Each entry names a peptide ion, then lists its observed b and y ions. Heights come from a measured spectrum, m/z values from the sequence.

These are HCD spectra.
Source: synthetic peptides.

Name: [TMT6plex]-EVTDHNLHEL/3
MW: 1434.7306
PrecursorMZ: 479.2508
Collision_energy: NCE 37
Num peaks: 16
132.102 11 y1
359.213 21 b1
381.698 3 y6++
398.203 10 y3
406.211 43 b5++
458.281 17 b2
463.232 100 b6++
519.775 19 b7++
559.329 7 b3
588.304 3 b8++
625.330 2 y5
674.356 56 b4
762.389 1 y6
811.415 6 b5
925.458 8 b6
1038.542 5 b7

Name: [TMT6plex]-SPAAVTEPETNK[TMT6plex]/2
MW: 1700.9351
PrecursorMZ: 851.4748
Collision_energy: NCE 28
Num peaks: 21
317.202 95 b1
376.276 19 y1
485.292 16 b3
490.319 13 y2
556.329 35 b4
591.366 25 y3
655.398 39 b5
693.377 18 y11++
720.409 2 y4
756.445 16 b6
817.462 100 y5
885.488 54 b7
946.504 14 y6
1047.552 36 y7
1111.583 5 b9
1146.620 11 y8
1212.631 2 b10
1217.657 7 y9
1288.695 2 y10
1326.674 2 b11
1385.747 25 y11

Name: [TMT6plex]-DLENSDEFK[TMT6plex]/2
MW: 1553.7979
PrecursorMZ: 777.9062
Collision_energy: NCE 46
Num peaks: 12
345.197 100 b1
376.276 16 y1
458.281 18 b2
523.344 10 y2
587.324 19 b3
652.387 6 y3
701.367 7 b4
767.414 1 y4
788.399 2 b5
854.446 1 y5
903.426 10 b6
1032.468 2 b7

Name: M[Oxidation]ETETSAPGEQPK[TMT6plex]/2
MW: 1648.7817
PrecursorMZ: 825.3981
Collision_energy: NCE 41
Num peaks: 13
277.085 29 b2
376.276 15 y1
378.133 10 b3
442.756 2 y6++
473.328 100 y2
507.176 2 b4
601.387 6 y3
730.430 3 y4
787.451 8 y5
884.504 40 y6
955.541 5 y7
1042.573 3 y8
1143.621 2 y9

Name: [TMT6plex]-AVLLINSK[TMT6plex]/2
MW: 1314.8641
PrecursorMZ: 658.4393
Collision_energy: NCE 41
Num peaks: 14
301.207 91 b1
376.276 22 y1
400.276 91 b2
463.308 32 y2
513.360 100 b3
577.351 46 y3
626.444 72 b4
690.435 35 y4
739.528 20 b5
803.519 22 y5
853.571 12 b6
916.603 18 y6
940.603 2 b7
1015.671 9 y7

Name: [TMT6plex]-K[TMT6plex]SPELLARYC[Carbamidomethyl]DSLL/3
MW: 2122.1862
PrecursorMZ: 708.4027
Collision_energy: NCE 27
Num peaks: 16
132.102 52 y1
245.186 33 y2
294.218 26 b1++
337.734 67 b2++
450.781 100 b4++
507.323 56 b5++
563.865 56 b6++
587.428 11 b1
599.384 15 b7++
896.495 26 b11++
940.011 56 b12++
996.553 33 b13++
1110.561 11 y9
1223.645 11 y10
1449.741 11 y12
1536.773 7 y13

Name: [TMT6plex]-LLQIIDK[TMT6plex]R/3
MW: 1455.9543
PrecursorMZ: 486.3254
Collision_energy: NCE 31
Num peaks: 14
175.119 8 y1
266.692 100 y2++
324.206 2 y3++
343.254 5 b1
456.338 6 b2
501.319 1 y6++
532.377 3 y2
557.861 8 y7++
584.397 14 b3
641.929 11 b7++
647.404 2 y3
697.481 11 b4
810.565 2 b5
925.592 36 b6

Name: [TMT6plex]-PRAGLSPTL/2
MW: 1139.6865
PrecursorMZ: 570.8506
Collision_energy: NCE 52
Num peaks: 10
132.102 61 y1
233.150 100 y2
306.195 79 b4++
330.202 24 y3
406.253 24 b6++
483.324 36 b2
554.361 24 b3
611.383 67 b4
724.467 36 b5
811.499 21 b6

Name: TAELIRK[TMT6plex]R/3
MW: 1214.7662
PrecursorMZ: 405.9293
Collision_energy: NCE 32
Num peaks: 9
173.092 29 b2
175.119 94 y1
266.692 7 y2++
302.135 8 b3
344.743 6 y3++
401.285 24 y4++
457.827 35 y5++
522.348 100 y6++
557.867 85 y7++

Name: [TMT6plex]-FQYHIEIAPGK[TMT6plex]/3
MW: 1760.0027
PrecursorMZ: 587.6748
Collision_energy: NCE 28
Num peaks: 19
265.679 16 y3++
301.197 2 y4++
376.276 4 y1
403.213 50 b4++
433.297 6 y2
459.755 22 b5++
505.297 2 b2
524.277 100 b6++
530.350 93 y3
580.819 49 b7++
601.387 30 y4
616.337 42 b8++
668.361 7 b3
714.471 9 y5
805.419 7 b4
843.514 9 y6
956.598 2 y7
1047.546 1 b6
1231.667 2 b8

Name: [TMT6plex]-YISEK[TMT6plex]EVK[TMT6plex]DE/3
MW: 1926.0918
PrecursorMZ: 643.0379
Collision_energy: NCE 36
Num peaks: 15
148.060 16 y1
393.234 100 b1
506.318 47 b2
540.329 21 b5++
593.350 16 b3
603.361 45 y6++
604.850 58 b6++
620.345 34 y3
654.384 21 b7++
667.882 13 y7++
711.398 61 y8++
719.414 37 y4
722.392 24 b4
767.940 63 y9++
848.456 16 y5

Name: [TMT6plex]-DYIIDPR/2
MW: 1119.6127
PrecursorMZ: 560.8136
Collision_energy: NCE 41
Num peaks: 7
175.119 37 y1
272.172 100 y2
345.197 23 b1
508.260 26 b2
621.345 16 b3
734.429 4 b4
849.456 13 b5